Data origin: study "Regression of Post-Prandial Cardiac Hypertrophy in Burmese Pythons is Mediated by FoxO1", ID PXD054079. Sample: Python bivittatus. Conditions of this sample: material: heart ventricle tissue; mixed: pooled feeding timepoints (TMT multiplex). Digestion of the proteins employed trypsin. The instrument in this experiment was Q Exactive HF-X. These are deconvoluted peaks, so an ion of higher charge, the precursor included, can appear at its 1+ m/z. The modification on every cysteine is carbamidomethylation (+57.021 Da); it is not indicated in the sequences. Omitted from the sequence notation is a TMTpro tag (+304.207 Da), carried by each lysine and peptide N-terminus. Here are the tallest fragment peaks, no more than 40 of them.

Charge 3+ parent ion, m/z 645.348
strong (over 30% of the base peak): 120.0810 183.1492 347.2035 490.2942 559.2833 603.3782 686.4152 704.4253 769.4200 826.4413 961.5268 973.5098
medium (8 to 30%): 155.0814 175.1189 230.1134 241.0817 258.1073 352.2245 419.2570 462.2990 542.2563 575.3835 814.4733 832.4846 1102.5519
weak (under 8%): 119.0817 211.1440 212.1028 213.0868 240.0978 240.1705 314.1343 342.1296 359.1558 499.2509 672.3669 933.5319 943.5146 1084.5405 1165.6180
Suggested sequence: NALTQEFGPIPDTAR - high
Modifications: only the fixed ones
Formula: C79[13C]7H137N21[15N]2O27
Theoretical neutral mass: 1933.0230 Da
Share of listed intensity explained: 96%
Cleavages seen: 12 of 14
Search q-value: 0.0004
Measured neutral mass: 1933.022 Da
Matched peaks: 120.0810 [imm(F)], 155.0814 [internal GP], 175.1189 [y1], 183.1492 [internal PI-CO], 211.1440 [internal PI], 212.1028 [internal TQ-H2O], 213.0868 [internal PD], 230.1134 [internal TQ], 240.0978 [internal QE-H2O], 258.1073 [internal QE], 314.1343 [internal PDT], 347.2035 [y3], 359.1558 [internal TQE], 419.2570 [b1], 462.2990 [a2], 490.2942 [b2], 542.2563 [y5-NH3], 559.2833 [y5], 575.3835 [a3], 603.3782 [b3], 672.3669 [y6], 686.4152 [b4-H2O], 704.4253 [b4], 769.4200 [y7], 814.4733 [b5-H2O], 826.4413 [y8], 832.4846 [b5], 933.5319 [a6], 943.5146 [b6-H2O], 961.5268 [b6], 973.5098 [y9], 1084.5405 [y10-H2O], 1102.5519 [y10], 1165.6180 [b8]